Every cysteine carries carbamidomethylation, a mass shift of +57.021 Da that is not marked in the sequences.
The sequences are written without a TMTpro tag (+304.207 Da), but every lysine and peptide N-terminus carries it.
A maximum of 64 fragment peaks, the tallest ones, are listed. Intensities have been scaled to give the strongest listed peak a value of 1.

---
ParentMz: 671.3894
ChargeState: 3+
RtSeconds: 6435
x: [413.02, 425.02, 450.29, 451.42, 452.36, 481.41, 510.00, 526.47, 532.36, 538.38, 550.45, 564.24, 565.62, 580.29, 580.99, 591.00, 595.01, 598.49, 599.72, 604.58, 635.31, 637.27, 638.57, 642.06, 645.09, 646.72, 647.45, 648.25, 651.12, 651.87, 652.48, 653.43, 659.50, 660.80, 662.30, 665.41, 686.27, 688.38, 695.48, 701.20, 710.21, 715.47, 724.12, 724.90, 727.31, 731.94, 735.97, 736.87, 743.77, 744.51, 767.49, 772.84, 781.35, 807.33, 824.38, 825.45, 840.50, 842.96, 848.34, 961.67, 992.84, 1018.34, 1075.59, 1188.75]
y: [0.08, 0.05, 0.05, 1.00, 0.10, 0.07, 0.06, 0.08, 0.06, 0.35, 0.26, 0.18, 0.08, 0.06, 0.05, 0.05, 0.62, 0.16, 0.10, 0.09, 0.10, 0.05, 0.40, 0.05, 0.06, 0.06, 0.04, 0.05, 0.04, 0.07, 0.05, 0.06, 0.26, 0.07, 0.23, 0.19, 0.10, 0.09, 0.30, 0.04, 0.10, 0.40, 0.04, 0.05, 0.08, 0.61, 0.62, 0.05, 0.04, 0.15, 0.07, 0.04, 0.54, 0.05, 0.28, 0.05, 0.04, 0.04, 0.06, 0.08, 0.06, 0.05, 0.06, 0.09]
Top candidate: MLAEVLGGINCVK
Confidence: near certain
Modifications: only the fixed ones; Elemental formula: C76[13C]14H156N18[15N]4O24S2; Theoretical neutral mass: 2011.1455 Da; Explained intensity: 47%; Bonds covered: 6 of 12; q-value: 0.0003; Neutral mass: 2011.146 Da; Residues whose order the peaks leave open: M1-L6, N10-C11
What each peak is:
* 451.42 = y1
* 595.01 = b9²⁺
* 731.94 = b11²⁺
* 781.35 = b12²⁺
* 538.38 = b8²⁺
* 824.38 = y4
* 550.45 = y2
* 665.41 = precursor-H2O³⁺
* 452.36 = y1 isotope
* 1188.75 = b9
* 961.67 = b6
* 413.02 = y4²⁺
* 526.47 = y7²⁺
* 481.41 = b6²⁺
* 1075.59 = b8
* 510.00 = b7²⁺
* 825.45 = y4 isotope

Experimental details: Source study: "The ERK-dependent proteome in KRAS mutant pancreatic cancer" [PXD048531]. The sample originates from Homo sapiens. Urea lysis, reduction/alkylation, LysC/trypsin digestion, TMTpro 16-plex labelling, high-pH RP fractionation (24 proteome fractions; Fe-NTA then TiO2 phosphoenrichment), nanoLC C18 120 min on Orbitrap Fusion Lumos, SPS-MS3 for proteome, HCD MS2 for phosphoproteome. Recorded for this sample: material: cultured cells; health: pancreatic ductal adenocarcinoma (KRAS mutant); extract: total peptides (global proteome); multiplexed conditions: SCH772984 1 uM vs vehicle (DMSO), 1 h and 24 h; fraction: 8. Peptides were generated by digestion with trypsin. Acquisition details: instrument Orbitrap Fusion Lumos, fragmentation CID. Fragment m/z values are accurate only to about 0.5.